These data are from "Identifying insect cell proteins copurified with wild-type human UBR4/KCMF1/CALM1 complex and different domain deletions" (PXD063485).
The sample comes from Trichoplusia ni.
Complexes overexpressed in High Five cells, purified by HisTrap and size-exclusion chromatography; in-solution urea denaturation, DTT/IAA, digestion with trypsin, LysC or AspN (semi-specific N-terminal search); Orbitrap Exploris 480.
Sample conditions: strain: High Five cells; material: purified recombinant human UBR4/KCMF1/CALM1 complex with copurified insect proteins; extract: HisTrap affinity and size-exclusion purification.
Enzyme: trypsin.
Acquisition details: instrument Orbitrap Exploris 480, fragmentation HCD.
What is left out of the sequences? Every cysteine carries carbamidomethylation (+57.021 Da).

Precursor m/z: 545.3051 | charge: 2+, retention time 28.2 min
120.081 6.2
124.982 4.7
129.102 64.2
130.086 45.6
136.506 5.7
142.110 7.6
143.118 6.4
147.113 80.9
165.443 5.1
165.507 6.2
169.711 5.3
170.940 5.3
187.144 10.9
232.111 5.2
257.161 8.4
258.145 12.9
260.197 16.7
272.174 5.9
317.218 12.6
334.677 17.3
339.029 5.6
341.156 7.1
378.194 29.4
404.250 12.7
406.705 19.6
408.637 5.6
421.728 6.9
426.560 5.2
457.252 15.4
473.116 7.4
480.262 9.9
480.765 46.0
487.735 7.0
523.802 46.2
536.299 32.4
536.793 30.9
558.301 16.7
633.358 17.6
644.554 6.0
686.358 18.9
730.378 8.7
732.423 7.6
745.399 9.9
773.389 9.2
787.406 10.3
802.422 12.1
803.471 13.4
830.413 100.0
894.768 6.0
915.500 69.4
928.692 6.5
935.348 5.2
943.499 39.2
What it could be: {"(+43.01)-SRAVTQSGIK": "90%"}
Modifications: carbamylation on the N-terminus | Calculated monoisotopic mass: 1088.5938 Da | Precursor error: +1.7 ppm | Matched intensity: 73% | Cleavages seen: 8 of 9 | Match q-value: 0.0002 | Protein match: Uncharacterized protein LOC113494676 isoform X1 (LOC113494676, A0A7E5VKP1) | Position in protein: 452-461 | Species: Trichoplusia ni | Measured neutral mass: 1088.596 Da | Residues the ladder does not order: S1-R2
Explained peaks: 129.102 [y_1-H2O], 130.086 [y_1-NH3], 147.113 [y_1], 258.145 [y_5-NH3(2+)], 260.197 [y_2], 317.218 [y_3], 334.677 [b_6-H2O(2+)], 341.156 [b_3-NH3], 378.194 [b_7-H2O(2+)], 404.250 [y_4], 406.705 [b_8-H2O(2+)], 457.252 [b_4], 536.299 [p-H2O(2+)], 536.793 [p-NH3(2+)], 558.301 [b_5], 633.358 [y_6], 686.358 [b_6], 732.423 [y_7], 745.399 [a_7], 773.389 [b_7], 802.422 [a_8], 803.471 [y_8], 830.413 [b_8], 915.500 [a_9], 943.499 [b_9]